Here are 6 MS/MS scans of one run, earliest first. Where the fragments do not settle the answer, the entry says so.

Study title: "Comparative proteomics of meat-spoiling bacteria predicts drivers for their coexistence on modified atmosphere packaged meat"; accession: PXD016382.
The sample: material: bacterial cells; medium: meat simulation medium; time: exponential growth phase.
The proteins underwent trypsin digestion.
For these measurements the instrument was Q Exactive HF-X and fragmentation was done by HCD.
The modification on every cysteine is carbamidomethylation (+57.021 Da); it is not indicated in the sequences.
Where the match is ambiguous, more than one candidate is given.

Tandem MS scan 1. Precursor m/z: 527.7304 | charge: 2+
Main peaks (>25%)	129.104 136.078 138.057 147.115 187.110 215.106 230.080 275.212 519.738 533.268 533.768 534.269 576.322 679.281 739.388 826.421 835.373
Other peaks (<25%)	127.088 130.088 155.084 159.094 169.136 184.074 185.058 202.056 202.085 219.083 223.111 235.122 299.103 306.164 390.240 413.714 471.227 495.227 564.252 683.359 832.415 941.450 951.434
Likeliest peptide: AM(ox)GVDEEMR selected as M+1
Probability correct: 80%
What each peak is: 155.084 = b2-CH4SO+, 219.083 = b2+, 306.164 = y2+, 495.227 = parent-CH4SO++, 564.252 = y4+, 679.281 = y5+, 835.373 = y7+

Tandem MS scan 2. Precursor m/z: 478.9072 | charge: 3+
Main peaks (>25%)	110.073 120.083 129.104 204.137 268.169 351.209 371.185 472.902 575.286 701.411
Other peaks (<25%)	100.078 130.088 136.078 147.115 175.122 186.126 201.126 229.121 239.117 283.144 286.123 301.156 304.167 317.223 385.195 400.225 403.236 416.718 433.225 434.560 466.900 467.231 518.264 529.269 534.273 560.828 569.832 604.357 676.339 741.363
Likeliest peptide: DGKVEFT(-h2o)TGDVER
Probability correct: 45%
Alternative assignments: DGKVEFTT(-h2o)GDVER 40%
Too few site-determining ions to place the modification firmly.
Protein: Pyruvate kinase (pyk, A0AAW9JYQ7)
Species: Carnobacterium maltaromaticum
What each peak is (first sequence): 120.083 = F immonium, 175.122 = y1+, 283.144 = b3-H2O+, 301.156 = b3+, 304.167 = y2+, 371.185 = b7-H2O++, 400.225 = b4+, 403.236 = y3+, 472.902 = parent-H2O+++, 518.264 = y4+, 529.269 = b5+, 575.286 = y5+, 676.339 = b6+, 741.363 = b7-H2O+

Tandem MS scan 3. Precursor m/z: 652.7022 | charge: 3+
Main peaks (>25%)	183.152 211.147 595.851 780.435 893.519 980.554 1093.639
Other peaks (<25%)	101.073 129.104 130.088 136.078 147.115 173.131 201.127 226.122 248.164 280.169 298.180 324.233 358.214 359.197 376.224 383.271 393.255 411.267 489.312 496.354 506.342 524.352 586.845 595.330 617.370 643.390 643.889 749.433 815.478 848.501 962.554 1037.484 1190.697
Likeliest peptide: KPGPNTPQSSIVNELFVK selected as M+1
Probability correct: 90%
Monoisotopic mass: 1954.0524 Da
Matched intensity: 17%
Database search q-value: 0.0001
Protein: PBP1A family penicillin-binding protein (RAK27_17680, A0AAW9JUG9)
Species: Carnobacterium maltaromaticum
What each peak is: 101.073 = Q immonium, 129.104 = y1-H2O+, 130.088 = y1-NH3+, 147.115 = y1+, 393.255 = y3+, 489.312 = y4-NH3+, 506.342 = y4+, 595.330 = b6+, 617.370 = y5-H2O+, 749.433 = y6+, 848.501 = y7+

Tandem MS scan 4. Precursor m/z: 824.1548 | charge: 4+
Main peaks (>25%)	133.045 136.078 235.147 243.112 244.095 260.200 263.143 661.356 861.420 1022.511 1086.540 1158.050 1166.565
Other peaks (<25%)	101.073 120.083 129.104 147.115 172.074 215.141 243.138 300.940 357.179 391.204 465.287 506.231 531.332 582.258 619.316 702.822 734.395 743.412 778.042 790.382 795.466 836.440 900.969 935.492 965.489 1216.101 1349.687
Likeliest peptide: YVQDLGNAVCGANEEGFHFINVNPDRDLK selected as M+2
Probability correct: 98%
Monoisotopic mass: 3290.5415 Da
Matched intensity: 83%
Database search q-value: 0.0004
Protein: Proline--tRNA ligase (proS, A0AAW9JR97)
Species: Carnobacterium maltaromaticum
What each peak is: 101.073 = Q immonium, 120.083 = F immonium, 129.104 = y1-H2O+, 133.045 = C(cam) immonium, 136.078 = Y immonium, 147.115 = y1+, 172.074 = internal GN, 235.147 = a2+, 243.112 = internal GNA, 244.095 = internal QD, 260.200 = y2+, 263.143 = b2+, 357.179 = internal QDL, 391.204 = b3+, 506.231 = b4+, 531.332 = y4+, 619.316 = b5+, 734.395 = y12++, 743.412 = y6+, 778.042 = y20+++, 790.382 = b7+, 836.440 = y14++, 861.420 = b8+, 900.969 = y15++, 965.489 = y16++, 1022.511 = y17++, 1086.540 = y19++, 1158.050 = y20-NH3++, 1166.565 = y20++, 1216.101 = y21++

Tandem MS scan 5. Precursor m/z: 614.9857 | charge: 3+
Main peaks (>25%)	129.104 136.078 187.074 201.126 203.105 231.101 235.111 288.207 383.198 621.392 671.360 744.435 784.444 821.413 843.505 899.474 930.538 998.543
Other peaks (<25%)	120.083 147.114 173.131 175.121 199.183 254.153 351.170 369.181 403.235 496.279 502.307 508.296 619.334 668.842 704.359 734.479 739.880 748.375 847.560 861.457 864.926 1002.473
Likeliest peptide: LSYAASMEKLELAMER selected as M+1
Probability correct: 80%
Alternative assignments: LSYAASMEKLEIAMER selected as M+1 15%
The sequence fits with Ile and with Leu.
What each peak is (first sequence): 136.078 = Y immonium, 173.131 = a2+, 175.121 = y1+, 201.126 = b2+, 619.334 = y5+, 739.880 = y13++, 748.375 = y6+, 821.413 = y14++, 861.457 = y7+, 864.926 = y15++

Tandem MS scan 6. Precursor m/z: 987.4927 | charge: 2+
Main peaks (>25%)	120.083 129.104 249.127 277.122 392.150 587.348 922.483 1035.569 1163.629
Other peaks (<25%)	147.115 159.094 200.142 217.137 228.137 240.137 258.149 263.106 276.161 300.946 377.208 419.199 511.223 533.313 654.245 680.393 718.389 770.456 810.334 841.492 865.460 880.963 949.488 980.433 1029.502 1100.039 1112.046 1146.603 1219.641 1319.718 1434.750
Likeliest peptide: FEDFDGVQLGFMPLTEK selected as M+1
Probability correct: 99%
Monoisotopic mass: 1971.9288 Da
Matched intensity: 76%
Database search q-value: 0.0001
Protein: VOC family protein (RAK27_09740, A0AAW9JZM9)
Species: Carnobacterium maltaromaticum
What each peak is: 120.083 = F immonium, 129.104 = y1-H2O+, 147.115 = y1+, 200.142 = internal VQ-CO, 228.137 = internal VQ, 249.127 = a2+, 258.149 = y2-H2O+, 263.106 = internal DF, 276.161 = y2+, 277.122 = b2+, 377.208 = y3+, 392.150 = b3+, 419.199 = internal FDGV, 587.348 = y5+, 654.245 = b5+, 718.389 = y6+, 810.334 = b7+, 865.460 = y7+, 922.483 = y8+, 1035.569 = y9+, 1146.603 = y10-NH3+, 1163.629 = y10+, 1319.718 = y12+, 1434.750 = y13+